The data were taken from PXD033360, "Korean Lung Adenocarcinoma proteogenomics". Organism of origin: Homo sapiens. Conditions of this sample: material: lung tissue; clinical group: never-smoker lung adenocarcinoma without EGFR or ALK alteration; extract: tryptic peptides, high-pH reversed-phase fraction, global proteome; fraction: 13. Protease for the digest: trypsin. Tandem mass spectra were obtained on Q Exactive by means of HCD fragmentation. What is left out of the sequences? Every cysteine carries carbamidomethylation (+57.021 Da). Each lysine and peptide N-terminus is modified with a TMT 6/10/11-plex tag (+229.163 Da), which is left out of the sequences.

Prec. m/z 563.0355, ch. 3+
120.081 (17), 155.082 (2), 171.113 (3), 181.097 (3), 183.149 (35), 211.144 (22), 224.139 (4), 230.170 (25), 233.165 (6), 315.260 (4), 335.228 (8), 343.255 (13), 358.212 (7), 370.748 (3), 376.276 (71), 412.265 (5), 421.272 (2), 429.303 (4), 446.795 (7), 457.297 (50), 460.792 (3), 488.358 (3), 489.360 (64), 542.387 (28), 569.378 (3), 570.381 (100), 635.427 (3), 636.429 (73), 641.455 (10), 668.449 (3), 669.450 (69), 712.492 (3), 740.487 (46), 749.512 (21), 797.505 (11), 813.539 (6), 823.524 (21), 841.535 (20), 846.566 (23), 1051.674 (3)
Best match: LNLVATPLFLK
Certainty: 99%
Modifications: only the fixed ones; Calculated mass: 1686.0850 Da; Mass error: -0.2 ppm; Share of listed intensity explained: 92%; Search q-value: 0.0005
Peaks accounted for:
ion	m/z
b(3)	570.381
y(3)	636.429
y(1)	376.276
b(4)	669.450
y(2)	489.360
b(2)	457.297
b(5)	740.487
internal-PL-CO	183.149
a(3)	542.387
whole tag	230.170
y(5)	846.566
internal-PL	211.144
y(4)	749.512
b(6)-H2O	823.524
b(6)	841.535
imm. F	120.081
b(1)	343.255
a(4)	641.455
internal-PLF	358.212
a(6)	813.539
a(1)	315.260
a(2)	429.303
a(5)	712.492
internal-VA	171.113
b(8)	1051.674